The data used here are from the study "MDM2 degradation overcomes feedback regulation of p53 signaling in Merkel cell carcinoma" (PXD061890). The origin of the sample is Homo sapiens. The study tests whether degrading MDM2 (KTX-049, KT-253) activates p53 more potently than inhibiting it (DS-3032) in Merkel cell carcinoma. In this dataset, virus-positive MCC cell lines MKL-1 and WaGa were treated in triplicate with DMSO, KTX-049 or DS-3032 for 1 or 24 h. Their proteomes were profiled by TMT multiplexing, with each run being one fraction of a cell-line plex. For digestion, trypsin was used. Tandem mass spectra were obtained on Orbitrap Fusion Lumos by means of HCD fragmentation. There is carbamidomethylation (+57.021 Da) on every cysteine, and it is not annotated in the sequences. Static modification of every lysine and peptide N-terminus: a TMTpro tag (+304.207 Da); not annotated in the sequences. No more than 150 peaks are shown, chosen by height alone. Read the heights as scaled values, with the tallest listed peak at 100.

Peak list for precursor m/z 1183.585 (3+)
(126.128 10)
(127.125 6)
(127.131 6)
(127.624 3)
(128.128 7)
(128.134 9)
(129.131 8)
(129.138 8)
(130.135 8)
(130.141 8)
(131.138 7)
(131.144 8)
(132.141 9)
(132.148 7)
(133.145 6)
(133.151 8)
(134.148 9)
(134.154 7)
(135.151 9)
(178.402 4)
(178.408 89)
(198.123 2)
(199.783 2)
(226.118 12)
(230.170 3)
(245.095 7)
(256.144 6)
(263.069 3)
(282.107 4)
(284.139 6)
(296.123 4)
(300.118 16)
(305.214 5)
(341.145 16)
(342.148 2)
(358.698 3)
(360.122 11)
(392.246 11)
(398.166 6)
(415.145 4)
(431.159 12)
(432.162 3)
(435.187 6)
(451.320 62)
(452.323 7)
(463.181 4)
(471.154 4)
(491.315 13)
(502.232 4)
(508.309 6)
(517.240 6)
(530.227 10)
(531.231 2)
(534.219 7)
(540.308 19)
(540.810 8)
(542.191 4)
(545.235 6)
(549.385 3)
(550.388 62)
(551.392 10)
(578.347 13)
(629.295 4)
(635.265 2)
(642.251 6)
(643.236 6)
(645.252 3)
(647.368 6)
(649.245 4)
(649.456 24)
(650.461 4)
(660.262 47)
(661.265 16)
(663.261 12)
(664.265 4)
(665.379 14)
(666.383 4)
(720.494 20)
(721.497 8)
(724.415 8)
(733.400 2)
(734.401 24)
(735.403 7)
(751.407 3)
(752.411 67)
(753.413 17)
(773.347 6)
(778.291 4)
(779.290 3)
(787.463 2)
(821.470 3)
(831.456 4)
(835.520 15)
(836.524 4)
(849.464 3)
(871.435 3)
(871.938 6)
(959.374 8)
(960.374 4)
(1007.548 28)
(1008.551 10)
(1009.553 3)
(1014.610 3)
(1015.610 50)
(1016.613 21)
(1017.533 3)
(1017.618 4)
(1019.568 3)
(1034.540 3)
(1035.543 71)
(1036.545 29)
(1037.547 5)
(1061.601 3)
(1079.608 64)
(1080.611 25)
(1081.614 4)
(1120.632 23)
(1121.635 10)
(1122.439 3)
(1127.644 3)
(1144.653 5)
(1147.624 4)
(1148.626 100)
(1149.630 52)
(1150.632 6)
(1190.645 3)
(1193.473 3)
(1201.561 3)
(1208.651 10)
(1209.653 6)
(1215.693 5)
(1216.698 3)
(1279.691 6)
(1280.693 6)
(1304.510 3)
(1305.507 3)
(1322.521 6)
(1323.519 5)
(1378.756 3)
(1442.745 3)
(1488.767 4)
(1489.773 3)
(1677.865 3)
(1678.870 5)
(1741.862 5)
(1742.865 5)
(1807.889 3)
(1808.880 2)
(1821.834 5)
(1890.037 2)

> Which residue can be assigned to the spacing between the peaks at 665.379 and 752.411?
The residue mass of serine (S) is 87.032, which matches the gap of 87.032.

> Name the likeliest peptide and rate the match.
SVSSSPWLPQDGFDPSDYAEPM[Oxidation]DAVVK
Probability correct: 0.98

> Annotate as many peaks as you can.
451.320 y1, 550.388 y2, 649.456 y3, 720.494 y4, 835.520 y5, 1079.608 y7, 540.308 y7++, 1208.651 y8, 1279.691 y9, 1442.745 y10, 1741.862 y13, 871.435 y13++, 392.246 b1, 491.315 b2, 578.347 b3, 665.379 b4, 752.411 b5, 849.464 b6, 1035.543 b7, 1148.626 b8, 1488.767 b11, 1807.889 b14, 1015.610 y7-CH4SO, 1061.601 y7-H2O, 508.309 y7-CH4SO++, 1144.653 y8-CH4SO, 1190.645 y8-H2O, 1215.693 y9-CH4SO, 1378.756 y10-CH4SO, 1677.865 y13-CH4SO, 647.368 b4-H2O, 734.401 b5-H2O, 831.456 b6-H2O, 1017.533 b7-H2O, 724.415 a5, 821.470 a6, 1007.548 a7, 1120.632 a8, 198.123 internal PQ-CO, 226.118 internal PQ, 245.095 internal PM[Oxidation], 256.144 internal PW-CO, 263.069 internal M[Oxidation]D, 282.107 internal DPS-H2O, 284.139 internal PW, 300.118 internal DPS, 341.145 internal PQD, 360.122 internal PM[Oxidation]D, 398.166 internal PQDG, 415.145 internal DPSD, 431.159 internal PM[Oxidation]DA, 463.181 internal PSDY, 530.227 internal PM[Oxidation]DAV, 534.219 internal PSDYA, 545.235 internal PQDGF, 629.295 internal PM[Oxidation]DAVV, 660.262 internal PQDGFD, 663.261 internal PSDYAE, 305.214 whole tag, 126.128 tag reporter, 127.125 tag reporter, 127.131 tag reporter, 128.128 tag reporter, 128.134 tag reporter, 129.131 tag reporter, 129.138 tag reporter, 130.135 tag reporter, 130.141 tag reporter, 131.138 tag reporter, 131.144 tag reporter, 132.141 tag reporter, 132.148 tag reporter, 133.145 tag reporter, 133.151 tag reporter, 134.148 tag reporter, 134.154 tag reporter, 135.151 tag reporter, 342.148 internal PQD isotope, 432.162 internal PM[Oxidation]DA isotope, 452.323 y1 isotope, 531.231 internal PM[Oxidation]DAV isotope, 540.810 y7++ isotope, 551.392 y2 isotope, 650.461 y3 isotope, 661.265 internal PQDGFD isotope, 664.265 internal PSDYAE isotope, 666.383 b4 isotope, 721.497 y4 isotope, 735.403 b5-H2O isotope, 753.413 b5 isotope, 836.524 y5 isotope, 871.938 y13++ isotope, 1008.551 a7 isotope, 1009.553 a7 2nd isotope, 1016.613 y7-CH4SO isotope, 1017.618 y7-CH4SO 2nd isotope, 1036.545 b7 isotope, 1037.547 b7 2nd isotope, 1080.611 y7 isotope, 1081.614 y7 2nd isotope, 1121.635 a8 isotope, 1149.630 b8 isotope, 1150.632 b8 2nd isotope, 1209.653 y8 isotope, 1216.698 y9-CH4SO isotope, 1280.693 y9 isotope, 1489.773 b11 isotope, 1678.870 y13-CH4SO isotope, 1742.865 y13 isotope, 1808.880 b14 isotope

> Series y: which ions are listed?
y1, y2, y3, y4, y5, y7, y8, y9, y10 and y13.